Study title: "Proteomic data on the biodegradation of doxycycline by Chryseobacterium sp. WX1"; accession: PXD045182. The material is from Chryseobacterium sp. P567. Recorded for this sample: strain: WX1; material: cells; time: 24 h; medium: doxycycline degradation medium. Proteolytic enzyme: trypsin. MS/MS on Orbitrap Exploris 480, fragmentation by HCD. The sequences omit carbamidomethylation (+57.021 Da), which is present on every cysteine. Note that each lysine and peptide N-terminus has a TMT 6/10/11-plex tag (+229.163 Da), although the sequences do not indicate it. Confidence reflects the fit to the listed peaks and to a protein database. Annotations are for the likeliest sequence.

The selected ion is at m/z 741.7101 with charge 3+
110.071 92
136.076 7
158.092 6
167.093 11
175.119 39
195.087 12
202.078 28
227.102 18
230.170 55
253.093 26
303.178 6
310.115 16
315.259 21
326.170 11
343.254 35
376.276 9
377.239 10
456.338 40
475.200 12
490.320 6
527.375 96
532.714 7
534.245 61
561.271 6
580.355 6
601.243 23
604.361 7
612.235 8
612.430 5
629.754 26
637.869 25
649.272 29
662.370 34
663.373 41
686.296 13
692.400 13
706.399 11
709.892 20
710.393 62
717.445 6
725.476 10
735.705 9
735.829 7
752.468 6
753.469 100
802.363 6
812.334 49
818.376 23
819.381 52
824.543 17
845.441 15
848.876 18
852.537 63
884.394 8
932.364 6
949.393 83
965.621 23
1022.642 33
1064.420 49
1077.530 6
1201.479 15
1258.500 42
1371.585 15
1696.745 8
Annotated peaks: 175.12: y1; 303.18: y2; 534.25: y4; 649.27: y5; 812.33: y6; 949.39: y7; 475.20: y7^2; 1064.42: y8; 532.71: y8^2; 1201.48: y9; 601.24: y9^2; 1258.50: y10; 629.75: y10^2; 1371.59: y11; 686.30: y11^2; 735.83: y12^2; 1696.75: y14; 848.88: y14^2; 884.39: y15^2; 343.25: b1; 456.34: b2; 527.38: b3; 753.47: b5; 852.54: b6; 965.62: b7; 1022.64: b8; 580.36: b9^2; 637.87: b10^2; 706.40: b11^2; 845.44: b13^2; 158.09: y1-NH3; 932.36: y7-NH3; 315.26: a1; 725.48: a5; 824.54: a6; 735.71: prec-H2O^3; 167.09: int(GH-CO); 195.09: int(GH); 227.10: int(PE); 253.09: int(HD); 310.12: int(GHD); 326.17: int(PEV); 110.07: Imm-H; 136.08: Imm-Y; 230.17: tag ion
Top candidate: ILAPEVIGHDHYN[Deamidated]CAQR (99%)
Modifications: deamidation on N13
Molecular formula: C94[13C]4H152N27[15N]O29S
Monoisotopic mass: 2222.1105 Da
Mass error: -0.9 ppm
Share of listed intensity explained: 79%
Backbone bonds with an ion: 14 of 16
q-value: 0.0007
Source protein: ATP synthase subunit beta (atpD, A0A1Z3W0T5)
Observed mass: 2222.108 Da
Stretches of unproven order: P4-E5, C14-A15